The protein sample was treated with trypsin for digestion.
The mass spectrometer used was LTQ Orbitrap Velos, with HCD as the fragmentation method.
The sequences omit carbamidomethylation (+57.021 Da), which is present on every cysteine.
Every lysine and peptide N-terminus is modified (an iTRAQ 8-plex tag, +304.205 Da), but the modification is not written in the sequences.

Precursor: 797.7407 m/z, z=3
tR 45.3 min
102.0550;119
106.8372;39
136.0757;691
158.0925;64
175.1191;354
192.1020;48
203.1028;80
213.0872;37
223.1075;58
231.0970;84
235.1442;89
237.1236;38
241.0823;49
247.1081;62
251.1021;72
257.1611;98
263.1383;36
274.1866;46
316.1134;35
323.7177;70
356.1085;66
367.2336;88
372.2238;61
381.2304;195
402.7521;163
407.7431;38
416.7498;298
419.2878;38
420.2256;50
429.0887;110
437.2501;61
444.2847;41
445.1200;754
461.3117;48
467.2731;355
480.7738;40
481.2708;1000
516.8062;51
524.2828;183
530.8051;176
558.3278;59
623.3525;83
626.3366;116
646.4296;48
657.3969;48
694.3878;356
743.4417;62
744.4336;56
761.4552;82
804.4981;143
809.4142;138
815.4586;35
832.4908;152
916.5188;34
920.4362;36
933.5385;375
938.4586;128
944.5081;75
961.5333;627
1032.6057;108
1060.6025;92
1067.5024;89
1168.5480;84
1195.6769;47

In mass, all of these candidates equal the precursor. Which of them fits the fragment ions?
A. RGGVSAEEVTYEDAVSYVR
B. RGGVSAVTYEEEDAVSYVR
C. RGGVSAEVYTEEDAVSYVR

C: RGGVSAEVYTEEDAVSYVR.

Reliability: 0.99
Identified fragments:
481.2708 b7++
136.0757 Y immonium
961.5333 b7
933.5385 a7
694.3878 y6
175.1191 y1
416.7498 b6++
381.2304 b5++
524.2828 y4
530.8051 b8++
832.4908 b6
804.4981 a6
809.4142 y7
938.4586 y8
102.0550 E immonium
1032.6057 a8
257.1611 y2-NH3
1060.6025 b8
1067.5024 y9
235.1442 internal VY-CO
1168.5480 y10
231.0970 internal TE
623.3525 y5
761.4552 b5
203.1028 internal TE-CO
944.5081 b7-NH3
251.1021 internal SY
158.0925 y1-NH3
743.4417 b5-H2O
372.2238 b5-H2O++
437.2501 y3
558.3278 b3-NH3
223.1075 internal SY-CO
744.4336 b5-NH3
420.2256 y3-NH3
657.3969 b4-NH3
461.3117 b1
274.1866 y2
407.7431 b6-H2O++
213.0872 internal TE-H2O
920.4362 y8-H2O
263.1383 internal VY
815.4586 b6-NH3
316.1134 internal EDA